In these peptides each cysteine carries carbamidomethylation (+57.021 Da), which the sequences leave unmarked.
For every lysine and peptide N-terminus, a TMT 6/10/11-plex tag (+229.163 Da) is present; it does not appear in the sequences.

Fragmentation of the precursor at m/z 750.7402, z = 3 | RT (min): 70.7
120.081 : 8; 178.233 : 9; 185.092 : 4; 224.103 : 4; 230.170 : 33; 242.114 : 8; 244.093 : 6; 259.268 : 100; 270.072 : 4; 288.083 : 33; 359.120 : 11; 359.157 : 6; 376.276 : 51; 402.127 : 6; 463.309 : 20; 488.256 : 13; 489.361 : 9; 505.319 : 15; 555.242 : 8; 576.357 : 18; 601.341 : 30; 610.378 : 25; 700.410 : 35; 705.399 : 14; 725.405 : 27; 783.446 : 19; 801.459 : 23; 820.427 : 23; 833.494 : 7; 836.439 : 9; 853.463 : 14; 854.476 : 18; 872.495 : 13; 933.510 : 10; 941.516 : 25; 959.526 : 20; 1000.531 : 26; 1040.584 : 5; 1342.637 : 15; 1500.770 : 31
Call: EELVTASVGTTLDEAEK - high, 99%
Chemical formula: C91[13C]8H166N20[15N]2O36; Precursor error: -2.5 ppm; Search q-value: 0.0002; Species: Bacillus subtilis; Residues the ladder does not order: E1-E2, V8-T11
Annotation: 230.170 = intact tag | 376.276 = y1 | 488.256 = b2 | 505.319 = y2 | 576.357 = y3 | 601.341 = b3 | 700.410 = b4 | 705.399 = y4 | 783.446 = b5-H2O | 801.459 = b5 | 820.427 = y5 | 854.476 = b6-H2O | 872.495 = b6 | 933.510 = y6 | 941.516 = b7-H2O | 959.526 = b7 | 1040.584 = b8-H2O

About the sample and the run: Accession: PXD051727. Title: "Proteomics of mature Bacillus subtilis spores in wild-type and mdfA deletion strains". Sample from Bacillus subtilis PY79. Sample conditions: strain: PY79; material: mature spores; extract: high pH reversed-phase peptide fraction; fraction: 1. Protease: trypsin. The instrument used was Orbitrap Fusion.